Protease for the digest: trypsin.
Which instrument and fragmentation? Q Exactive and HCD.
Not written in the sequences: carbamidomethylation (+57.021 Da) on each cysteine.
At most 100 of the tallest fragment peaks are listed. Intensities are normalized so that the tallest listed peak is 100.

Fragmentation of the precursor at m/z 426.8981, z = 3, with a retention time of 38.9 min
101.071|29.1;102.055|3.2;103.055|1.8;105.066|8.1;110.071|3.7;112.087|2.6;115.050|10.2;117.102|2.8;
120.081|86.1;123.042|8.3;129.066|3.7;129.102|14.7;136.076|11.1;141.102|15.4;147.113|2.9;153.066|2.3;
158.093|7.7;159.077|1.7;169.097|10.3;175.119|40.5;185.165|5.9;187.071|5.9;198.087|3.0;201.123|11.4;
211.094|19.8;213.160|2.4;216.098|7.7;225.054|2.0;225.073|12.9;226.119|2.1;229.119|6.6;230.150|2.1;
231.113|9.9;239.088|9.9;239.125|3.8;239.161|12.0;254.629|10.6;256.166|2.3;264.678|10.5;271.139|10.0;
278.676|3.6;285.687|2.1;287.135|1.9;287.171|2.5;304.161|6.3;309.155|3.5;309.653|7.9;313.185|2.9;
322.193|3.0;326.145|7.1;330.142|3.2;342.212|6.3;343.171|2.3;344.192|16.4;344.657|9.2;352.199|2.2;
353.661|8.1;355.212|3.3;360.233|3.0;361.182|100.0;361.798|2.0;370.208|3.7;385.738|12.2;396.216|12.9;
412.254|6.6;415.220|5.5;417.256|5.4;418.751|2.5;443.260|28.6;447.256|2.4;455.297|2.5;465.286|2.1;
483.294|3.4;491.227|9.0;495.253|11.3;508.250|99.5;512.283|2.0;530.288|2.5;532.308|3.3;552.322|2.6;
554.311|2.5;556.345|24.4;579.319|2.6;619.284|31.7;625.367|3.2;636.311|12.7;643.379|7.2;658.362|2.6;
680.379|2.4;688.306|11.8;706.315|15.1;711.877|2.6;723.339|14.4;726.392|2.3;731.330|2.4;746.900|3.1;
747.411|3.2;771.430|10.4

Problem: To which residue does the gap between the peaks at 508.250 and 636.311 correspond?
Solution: gap=128.061; residue=glutamine (Q); residue mass=128.059

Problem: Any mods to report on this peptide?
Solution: Yes. Present: a diglycine remnant of ubiquitin on K2.

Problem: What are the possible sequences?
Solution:
#1 TK(+114.04)VLSQFGER - almost certain

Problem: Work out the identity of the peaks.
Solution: Imm-Q 101.07, Imm-E 102.06, Imm-R-NH3 112.09, Imm-F 120.08, y1-NH3 158.09, internal GE-CO 159.08, y1 175.12, internal VL-CO 185.17, internal GE 187.07, internal SQ-H2O 198.09, internal LS 201.12, internal VL 213.16, internal SQ 216.10, y4 2+ 254.63, b4 2+ 278.68, y2-NH3 287.14, y2 304.16, y5-H2O 2+ 309.65, b5-H2O 2+ 313.19, b5 2+ 322.19, internal K(+114.04)V 342.21, y3-H2O 343.17, b2 344.19, y6-NH3 2+ 353.66, y3 361.18, b3 443.26, internal K(+114.04)VL 455.30, y4-NH3 491.23, y4 508.25, b4 556.35, y5-NH3 619.28, b5-H2O 625.37, y5 636.31, b5 643.38, y6-NH3 706.32, y6 723.34, b6 771.43

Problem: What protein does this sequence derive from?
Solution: Nischarin (Nisch, Q80TM9), residues 424 to 433.